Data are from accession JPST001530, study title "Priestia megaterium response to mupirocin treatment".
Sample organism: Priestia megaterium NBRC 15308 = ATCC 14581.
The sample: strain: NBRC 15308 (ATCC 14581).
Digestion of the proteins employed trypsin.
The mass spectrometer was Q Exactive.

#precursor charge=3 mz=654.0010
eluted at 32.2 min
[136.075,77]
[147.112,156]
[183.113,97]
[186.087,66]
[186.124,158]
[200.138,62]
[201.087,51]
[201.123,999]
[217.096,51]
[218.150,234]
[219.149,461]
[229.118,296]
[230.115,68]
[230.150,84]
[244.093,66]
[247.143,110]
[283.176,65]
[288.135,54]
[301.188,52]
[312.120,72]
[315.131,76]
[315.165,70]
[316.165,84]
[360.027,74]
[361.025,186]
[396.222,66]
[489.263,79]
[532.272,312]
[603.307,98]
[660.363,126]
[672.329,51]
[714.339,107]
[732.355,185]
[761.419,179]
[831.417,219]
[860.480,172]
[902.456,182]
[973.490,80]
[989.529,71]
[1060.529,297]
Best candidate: DLEGKVEEAEVTKANEAK (90%)
Mods: none
Monoisotopic mass: 1958.9797 Da
Intensity explained: 55%
Bonds covered: 8 of 17
Source protein: Chaperone protein DnaK (dnaK, P05646)
Protein positions: 522-539
Precursor neutral mass: 1958.981 Da
Residues whose order the peaks leave open: D1-L2, E3-A9, A14-E16
Interpreted peaks:
201.123	a2
532.272	y5
229.118	b2
218.150	y2
761.419	y7
860.480	y8
186.124	GK internal
147.112	y1
660.363	y6
230.150	TK internal
315.131	ANE internal
989.529	y9
315.165	EGK internal
244.093	NE internal
186.087	AN internal
283.176	TKA-H2O internal
200.138	y2-H2O
301.188	TKA internal
201.087	EA internal
Probably co-isolated: VFSAAVENGGEVK [z=2] - b2 247.143, y5 489.263, y6 603.307, y7 732.355, y8 831.417, y9 902.456, y10 973.490, y11 1060.529